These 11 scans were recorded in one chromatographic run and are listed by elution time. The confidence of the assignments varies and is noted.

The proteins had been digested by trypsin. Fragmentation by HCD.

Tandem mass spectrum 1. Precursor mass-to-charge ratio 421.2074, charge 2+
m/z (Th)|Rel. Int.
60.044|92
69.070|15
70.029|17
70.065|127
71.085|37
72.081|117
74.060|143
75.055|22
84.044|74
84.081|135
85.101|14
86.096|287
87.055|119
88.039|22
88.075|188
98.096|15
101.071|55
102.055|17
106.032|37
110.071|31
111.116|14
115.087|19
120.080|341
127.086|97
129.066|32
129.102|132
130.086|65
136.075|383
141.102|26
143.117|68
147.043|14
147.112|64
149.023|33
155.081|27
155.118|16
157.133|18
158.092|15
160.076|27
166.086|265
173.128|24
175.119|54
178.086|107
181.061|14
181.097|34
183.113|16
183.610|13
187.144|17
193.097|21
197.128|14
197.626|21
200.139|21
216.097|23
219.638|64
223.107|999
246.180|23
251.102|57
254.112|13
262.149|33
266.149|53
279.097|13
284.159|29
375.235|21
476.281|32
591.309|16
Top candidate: SYDTLSR
Estimated confidence: 0.70
Other candidates: none of these (0.30)
Labelled peaks:
60.044,a1+
74.060,Imm-T
86.096,Imm-L/I
88.039,Imm-D
136.075,Imm-Y
158.092,y1-NH3+
175.119,y1+
223.107,a2+
251.102,b2+
262.149,y2+
279.097,int. YD
375.235,y3+
476.281,y4+
591.309,y5+

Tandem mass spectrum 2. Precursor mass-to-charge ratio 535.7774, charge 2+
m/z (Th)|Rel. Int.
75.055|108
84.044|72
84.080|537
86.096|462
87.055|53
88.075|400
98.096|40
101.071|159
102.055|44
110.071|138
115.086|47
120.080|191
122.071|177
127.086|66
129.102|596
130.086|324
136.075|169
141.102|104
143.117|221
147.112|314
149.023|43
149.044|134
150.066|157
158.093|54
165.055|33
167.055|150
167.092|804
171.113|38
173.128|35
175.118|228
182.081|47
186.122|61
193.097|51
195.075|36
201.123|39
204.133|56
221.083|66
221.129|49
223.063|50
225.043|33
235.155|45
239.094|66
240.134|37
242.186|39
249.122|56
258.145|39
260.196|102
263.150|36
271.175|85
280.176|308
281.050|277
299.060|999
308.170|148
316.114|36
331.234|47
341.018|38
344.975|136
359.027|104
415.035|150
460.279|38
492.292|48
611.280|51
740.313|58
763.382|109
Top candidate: (+57.02)-HISTDEALK
Estimated confidence: 0.50
Other candidates: H(+57.02)ISTDEALK (0.10); none of these (0.40)
Labelled peaks (first sequence):
84.044,Imm-E-H2O
84.080,Imm-K-NH3
86.096,Imm-L/I
102.055,Imm-E
110.071,Imm-H
129.102,y1-H2O+
130.086,y1-NH3+
147.112,y1+
167.092,a1+
242.186,y2-H2O+
260.196,y2+
280.176,a2+
308.170,b2+
316.114,int. DEA
331.234,y3+
460.279,y4+
611.280,b5+
740.313,b6+
763.382,y7+

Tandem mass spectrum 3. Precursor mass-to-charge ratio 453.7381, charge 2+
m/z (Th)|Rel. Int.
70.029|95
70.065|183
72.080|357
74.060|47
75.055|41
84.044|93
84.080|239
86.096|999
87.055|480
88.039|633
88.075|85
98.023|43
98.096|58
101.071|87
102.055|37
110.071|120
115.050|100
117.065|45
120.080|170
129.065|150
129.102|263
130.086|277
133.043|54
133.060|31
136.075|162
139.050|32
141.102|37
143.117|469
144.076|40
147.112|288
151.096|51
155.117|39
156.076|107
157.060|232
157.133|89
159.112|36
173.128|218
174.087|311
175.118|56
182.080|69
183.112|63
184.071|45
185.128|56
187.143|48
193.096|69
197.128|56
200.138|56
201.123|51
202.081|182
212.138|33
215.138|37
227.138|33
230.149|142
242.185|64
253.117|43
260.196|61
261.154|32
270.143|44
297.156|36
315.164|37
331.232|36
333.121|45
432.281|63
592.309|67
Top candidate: NSLC(+57.02)TAIK
Estimated confidence: 0.99
Labelled peaks:
74.060,Imm-T
84.080,Imm-K-NH3
86.096,Imm-L/I
87.055,a1+
129.102,y1-H2O+
130.086,y1-NH3+
133.043,Imm-C(cam)
147.112,y1+
174.087,a2+
184.071,b2-H2O+
202.081,b2+
242.185,y2-H2O+
260.196,y2+
297.156,b3-H2O+
315.164,b3+
331.232,y3+
333.121,int. C(+57.02)TA
432.281,y4+
592.309,y5+

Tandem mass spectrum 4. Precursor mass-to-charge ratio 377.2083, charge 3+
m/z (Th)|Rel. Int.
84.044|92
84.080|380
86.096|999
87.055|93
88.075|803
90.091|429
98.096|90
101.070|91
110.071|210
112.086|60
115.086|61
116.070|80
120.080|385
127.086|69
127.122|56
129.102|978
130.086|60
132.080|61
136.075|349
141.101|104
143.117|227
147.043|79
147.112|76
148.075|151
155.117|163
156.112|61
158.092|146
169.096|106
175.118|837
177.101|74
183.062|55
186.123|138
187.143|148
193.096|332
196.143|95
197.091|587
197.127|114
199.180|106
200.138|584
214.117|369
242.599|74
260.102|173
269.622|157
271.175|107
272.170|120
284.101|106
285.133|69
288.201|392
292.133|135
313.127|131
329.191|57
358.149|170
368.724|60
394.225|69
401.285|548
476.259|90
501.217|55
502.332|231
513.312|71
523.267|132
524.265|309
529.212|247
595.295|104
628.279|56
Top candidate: (+57.02)-YHGNVTLLR
Estimated confidence: 0.55
Other candidates: YH(+57.02)GNVTLLR (0.15); none of these (0.30)
Labelled peaks (first sequence):
86.096,Imm-L/I
87.055,Imm-N
110.071,Imm-H
112.086,Imm-R-NH3
136.075,Imm-Y
158.092,y1-NH3+
175.118,y1+
193.096,a1+
271.175,y2-NH3+
288.201,y2+
358.149,b2+
401.285,y3+
501.217,a4+
502.332,y4+
529.212,b4+
628.279,b5+

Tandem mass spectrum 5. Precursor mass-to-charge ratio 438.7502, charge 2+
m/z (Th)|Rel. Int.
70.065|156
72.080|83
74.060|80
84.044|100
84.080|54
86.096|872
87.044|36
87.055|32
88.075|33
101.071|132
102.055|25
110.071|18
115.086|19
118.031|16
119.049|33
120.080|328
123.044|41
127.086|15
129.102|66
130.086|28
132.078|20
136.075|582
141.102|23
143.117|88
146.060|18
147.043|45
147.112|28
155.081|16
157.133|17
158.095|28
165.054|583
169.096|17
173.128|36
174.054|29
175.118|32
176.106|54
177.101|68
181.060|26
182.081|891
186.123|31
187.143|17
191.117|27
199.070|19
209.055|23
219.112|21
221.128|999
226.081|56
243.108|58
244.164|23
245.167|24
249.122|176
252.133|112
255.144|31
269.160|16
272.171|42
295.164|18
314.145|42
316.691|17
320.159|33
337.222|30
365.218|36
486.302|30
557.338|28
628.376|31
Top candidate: TFAATIPR
Estimated confidence: 0.50
Other candidates: none of these (0.50)
Labelled peaks:
70.065,Imm-P
74.060,a1+
86.096,Imm-L/I
120.080,Imm-F
175.118,y1+
191.117,int. FA-CO
219.112,int. FA
221.128,a2+
249.122,b2+
255.144,y2-NH3+
272.171,y2+
320.159,b3+
486.302,y4+
557.338,y5+
628.376,y6+

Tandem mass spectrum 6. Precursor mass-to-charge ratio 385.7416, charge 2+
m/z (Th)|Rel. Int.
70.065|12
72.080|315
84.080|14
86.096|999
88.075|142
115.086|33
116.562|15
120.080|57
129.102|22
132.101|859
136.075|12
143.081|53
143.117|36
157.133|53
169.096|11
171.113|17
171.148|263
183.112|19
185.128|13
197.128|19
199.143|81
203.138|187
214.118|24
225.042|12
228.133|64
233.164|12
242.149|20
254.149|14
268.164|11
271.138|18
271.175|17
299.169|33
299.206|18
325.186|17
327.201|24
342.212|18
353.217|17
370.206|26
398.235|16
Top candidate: VVAGVAAAL
Estimated confidence: 0.90
Labelled peaks:
72.080,Imm-V
86.096,Imm-L/I
115.086,int. AA-CO
132.101,y1+
143.081,int. AA
143.117,int. VA-CO
171.113,int. VA
171.148,a2+
185.128,y2-H2O+
199.143,b2+
203.138,y2+
214.118,int. AAA
228.133,int. VAG
242.149,int. VAA
299.169,int. AGVA
299.206,a4+
327.201,b4+

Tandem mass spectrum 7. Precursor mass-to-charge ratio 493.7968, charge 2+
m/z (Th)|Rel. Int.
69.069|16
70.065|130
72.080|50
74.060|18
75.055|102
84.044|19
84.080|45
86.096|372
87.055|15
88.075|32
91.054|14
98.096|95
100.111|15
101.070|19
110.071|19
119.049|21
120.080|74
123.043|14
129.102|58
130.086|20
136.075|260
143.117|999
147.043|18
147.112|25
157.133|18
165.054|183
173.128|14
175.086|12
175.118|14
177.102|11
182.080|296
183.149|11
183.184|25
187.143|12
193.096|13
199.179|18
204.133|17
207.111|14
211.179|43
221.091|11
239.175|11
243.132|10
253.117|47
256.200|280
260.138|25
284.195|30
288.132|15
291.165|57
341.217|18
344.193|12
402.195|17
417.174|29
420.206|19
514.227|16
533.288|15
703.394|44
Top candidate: (+57.02)-ILGLIESGK
Estimated confidence: 0.75
Other candidates: none of these (0.25)
Labelled peaks:
84.044,Imm-E-H2O
84.080,Imm-K-NH3
86.096,Imm-L/I
129.102,y1-H2O+
130.086,y1-NH3+
143.117,a1+
147.112,y1+
204.133,y2+
243.132,int. IE
256.200,a2+
284.195,b2+
291.165,y3+
341.217,b3+
402.195,y4-H2O+
420.206,y4+
533.288,y5+
703.394,y7+

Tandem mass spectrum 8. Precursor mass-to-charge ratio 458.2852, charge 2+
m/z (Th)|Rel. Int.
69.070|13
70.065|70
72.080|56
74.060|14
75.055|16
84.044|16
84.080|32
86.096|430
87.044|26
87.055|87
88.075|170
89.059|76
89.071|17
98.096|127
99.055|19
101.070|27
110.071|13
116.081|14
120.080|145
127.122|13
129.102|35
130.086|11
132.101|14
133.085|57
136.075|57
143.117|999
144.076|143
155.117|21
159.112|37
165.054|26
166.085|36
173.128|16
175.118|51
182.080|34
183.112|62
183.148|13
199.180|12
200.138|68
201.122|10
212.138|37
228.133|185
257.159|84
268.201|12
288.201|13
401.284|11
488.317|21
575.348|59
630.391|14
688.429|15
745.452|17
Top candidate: (+57.02)-LGISSLIR
Estimated confidence: 0.70
Other candidates: none of these (0.30)
Labelled peaks:
86.096,Imm-L/I
143.117,a1+
173.128,int. IS-CO
175.118,y1+
183.112,int. IS-H2O
200.138,a2+
201.122,int. IS
228.133,b2+
288.201,y2+
401.284,y3+
488.317,y4+
575.348,y5+
688.429,y6+
745.452,y7+

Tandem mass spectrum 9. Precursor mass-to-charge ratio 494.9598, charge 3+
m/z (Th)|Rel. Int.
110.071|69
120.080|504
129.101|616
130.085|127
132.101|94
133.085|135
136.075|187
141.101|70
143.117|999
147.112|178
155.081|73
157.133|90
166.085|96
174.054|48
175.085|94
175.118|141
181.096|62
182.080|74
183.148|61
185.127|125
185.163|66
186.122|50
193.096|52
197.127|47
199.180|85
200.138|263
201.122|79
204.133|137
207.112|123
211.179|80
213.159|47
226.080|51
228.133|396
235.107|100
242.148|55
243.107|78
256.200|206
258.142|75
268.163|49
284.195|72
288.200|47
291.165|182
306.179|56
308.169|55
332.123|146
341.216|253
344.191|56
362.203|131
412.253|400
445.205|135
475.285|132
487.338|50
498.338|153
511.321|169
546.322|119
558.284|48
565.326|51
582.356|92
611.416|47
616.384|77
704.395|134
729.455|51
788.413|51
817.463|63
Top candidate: (+57.02)-VAIAVAINQAIASGK
Estimated confidence: 0.75
Other candidates: none of these (0.25)
Labelled peaks:
129.101,a1+
130.085,y1-NH3+
147.112,y1+
186.122,y2-H2O+
200.138,a2+
204.133,y2+
228.133,b2+
242.148,int. AVA
284.195,int. IAV
291.165,y3+
341.216,b3+
344.191,y4-H2O+
362.203,y4+
412.253,b4+
475.285,y5+
511.321,b5+
546.322,y6+
582.356,b6+

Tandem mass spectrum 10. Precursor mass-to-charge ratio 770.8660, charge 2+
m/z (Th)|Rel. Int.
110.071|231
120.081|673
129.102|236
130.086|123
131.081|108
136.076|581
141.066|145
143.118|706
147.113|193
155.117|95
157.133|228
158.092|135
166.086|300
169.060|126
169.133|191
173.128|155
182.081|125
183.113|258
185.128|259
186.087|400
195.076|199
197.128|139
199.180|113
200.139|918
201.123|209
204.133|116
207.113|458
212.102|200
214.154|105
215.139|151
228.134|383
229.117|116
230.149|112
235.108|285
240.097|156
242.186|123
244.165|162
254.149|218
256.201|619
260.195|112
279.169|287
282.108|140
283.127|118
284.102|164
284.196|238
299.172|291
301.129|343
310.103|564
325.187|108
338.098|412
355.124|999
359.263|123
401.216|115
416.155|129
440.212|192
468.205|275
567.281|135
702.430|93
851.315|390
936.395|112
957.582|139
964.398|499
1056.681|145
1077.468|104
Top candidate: YHDFGC(+57.02)ALLANLF
Estimated confidence: 0.99
Labelled peaks:
110.071,Imm-H
120.081,Imm-F
136.076,Imm-Y
166.086,y1+
279.169,y2+
299.172,int. LAN
301.129,b2+
416.155,b3+
851.315,b7+
936.395,a8+
964.398,b8+
1077.468,b9+

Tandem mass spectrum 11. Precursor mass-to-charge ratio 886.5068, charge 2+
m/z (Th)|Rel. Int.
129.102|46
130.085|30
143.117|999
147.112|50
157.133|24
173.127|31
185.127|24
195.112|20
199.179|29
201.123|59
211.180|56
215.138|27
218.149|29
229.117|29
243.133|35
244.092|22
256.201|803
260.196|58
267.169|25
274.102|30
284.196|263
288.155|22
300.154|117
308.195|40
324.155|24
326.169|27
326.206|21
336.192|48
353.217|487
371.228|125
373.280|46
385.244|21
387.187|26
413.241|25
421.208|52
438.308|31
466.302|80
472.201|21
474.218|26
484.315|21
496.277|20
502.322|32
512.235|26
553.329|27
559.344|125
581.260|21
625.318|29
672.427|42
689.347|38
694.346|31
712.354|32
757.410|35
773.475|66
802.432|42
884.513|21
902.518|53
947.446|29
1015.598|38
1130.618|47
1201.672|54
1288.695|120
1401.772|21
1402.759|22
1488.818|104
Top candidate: (+57.02)-ILSISADIETIGEILK
Estimated confidence: 0.70
Other candidates: none of these (0.30)
Labelled peaks:
129.102,y1-H2O+
130.085,y1-NH3+
143.117,a1+
147.112,y1+
173.127,int. LS-CO
201.123,int. LS
215.138,int. TI
229.117,int. DI
243.133,int. IE
256.201,a2+
260.196,y2+
274.102,int. SAD
284.196,b2+
288.155,int. SIS
300.154,int. ADI
353.217,b3-H2O+
371.228,b3+
373.280,y3+
387.187,int. ISAD
413.241,int. IGEI
466.302,b4-H2O+
484.315,b4+
502.322,y4+
553.329,b5-H2O+
559.344,y5+
672.427,y6+
757.410,b7+
773.475,y7+
884.513,y8-H2O+
902.518,y8+
1015.598,y9+
1130.618,y10+
1201.672,y11+
1288.695,y12+
1401.772,y13+
1488.818,y14+